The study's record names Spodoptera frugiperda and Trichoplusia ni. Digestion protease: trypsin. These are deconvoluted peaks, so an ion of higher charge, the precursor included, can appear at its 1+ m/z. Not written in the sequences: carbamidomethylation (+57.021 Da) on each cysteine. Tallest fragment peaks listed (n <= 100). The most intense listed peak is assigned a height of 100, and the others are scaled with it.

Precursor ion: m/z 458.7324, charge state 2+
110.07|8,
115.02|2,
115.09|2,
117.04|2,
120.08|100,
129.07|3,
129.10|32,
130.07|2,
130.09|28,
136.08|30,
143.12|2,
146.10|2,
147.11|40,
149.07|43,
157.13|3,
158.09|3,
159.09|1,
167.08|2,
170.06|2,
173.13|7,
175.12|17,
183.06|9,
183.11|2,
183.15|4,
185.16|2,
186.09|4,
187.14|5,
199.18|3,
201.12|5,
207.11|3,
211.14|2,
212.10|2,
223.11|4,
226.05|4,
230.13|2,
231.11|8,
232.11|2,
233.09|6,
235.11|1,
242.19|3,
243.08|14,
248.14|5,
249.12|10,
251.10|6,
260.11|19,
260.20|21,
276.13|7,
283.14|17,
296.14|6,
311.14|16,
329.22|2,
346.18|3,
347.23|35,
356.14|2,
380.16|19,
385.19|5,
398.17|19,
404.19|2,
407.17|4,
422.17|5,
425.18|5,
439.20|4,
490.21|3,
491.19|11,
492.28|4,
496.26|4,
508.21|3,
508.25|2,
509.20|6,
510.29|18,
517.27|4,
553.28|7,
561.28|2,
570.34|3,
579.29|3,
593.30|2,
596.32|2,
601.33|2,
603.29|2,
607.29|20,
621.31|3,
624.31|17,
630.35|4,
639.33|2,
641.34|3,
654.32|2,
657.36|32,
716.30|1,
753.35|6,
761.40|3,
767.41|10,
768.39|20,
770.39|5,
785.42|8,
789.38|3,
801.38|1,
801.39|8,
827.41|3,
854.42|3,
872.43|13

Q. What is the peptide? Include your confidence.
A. MQFYSLK
Confidence: 0.99

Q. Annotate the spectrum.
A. {"y1": 147.11, "y2": 260.20, "y3": 347.23, "y4": 510.29, "y5": 657.36, "y6": 785.42, "b2": 260.11, "b3": 407.17, "y1-H2O": 129.10, "y1-NH3": 130.09, "y2-H2O": 242.19, "y3-H2O": 329.22, "y4-H2O": 492.28, "y6-H2O": 767.41, "y6-NH3": 768.39, "b2-NH3": 243.08, "a2": 232.11, "internal SL-CO": 173.13, "internal SL-H2O": 183.11, "internal SL": 201.12, "internal YS-CO": 223.11, "internal YS-H2O": 233.09, "internal QF-CO": 248.14, "internal YS": 251.10, "internal QF": 276.13, "internal FY-CO": 283.14, "internal FY": 311.14, "internal FYS-H2O": 380.16, "internal FYS": 398.17, "internal QFY": 439.20, "Imm-F": 120.08, "Imm-Y": 136.08}

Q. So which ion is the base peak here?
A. m/z: 120.08 | Ion: Imm-F | Description: the immonium ion of phenylalanine

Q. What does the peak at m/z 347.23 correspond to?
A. Ion: y3. m/z: 347.23. Corresponds to the last 3 residues (SLK), charge 1+.

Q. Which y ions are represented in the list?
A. y1, y2, y3, y4, y5 and y6.

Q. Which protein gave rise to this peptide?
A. SFRICE_021592 (SFRICE_021592, A0A2H1VEV3, Spodoptera frugiperda), residues 593 to 599 (not unique: other genes encoding it, 1).